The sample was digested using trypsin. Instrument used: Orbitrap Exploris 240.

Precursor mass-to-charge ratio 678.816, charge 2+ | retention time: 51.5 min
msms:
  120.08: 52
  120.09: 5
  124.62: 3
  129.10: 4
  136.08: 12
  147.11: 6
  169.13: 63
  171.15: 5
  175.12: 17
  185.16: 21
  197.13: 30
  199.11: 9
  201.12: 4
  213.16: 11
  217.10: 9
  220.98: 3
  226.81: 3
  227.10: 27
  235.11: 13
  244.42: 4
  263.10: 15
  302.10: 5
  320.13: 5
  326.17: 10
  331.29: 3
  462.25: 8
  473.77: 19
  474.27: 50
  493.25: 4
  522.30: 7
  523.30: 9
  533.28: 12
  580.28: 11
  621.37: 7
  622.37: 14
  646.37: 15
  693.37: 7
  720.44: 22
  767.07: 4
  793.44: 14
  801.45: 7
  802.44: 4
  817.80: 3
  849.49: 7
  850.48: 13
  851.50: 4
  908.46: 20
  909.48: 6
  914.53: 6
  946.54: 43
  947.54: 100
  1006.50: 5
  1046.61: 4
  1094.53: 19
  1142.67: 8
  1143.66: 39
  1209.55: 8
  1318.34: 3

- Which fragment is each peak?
  y(1) at 175.12; y(3) at 462.25; y(4) at 533.28; y(5) at 646.37; y(6) at 793.44; y(7) at 908.46; y(9) at 1094.53; y(10) at 1209.55; b(2) at 263.10; b(3) at 320.13; a(2) at 235.11; int. DGE at 302.10; Imm-F at 120.08

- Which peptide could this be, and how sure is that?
  FDGEDFLATWR
Confidence in the match: near certain, 99%
Probable second peptide in the scan: LVPVPEVVTVFR, charge 2, m/z 677.91; its peaks: b(2) at 213.16; y(4) at 522.30; y(6) at 720.44; y(7) at 849.49; y(8) at 946.54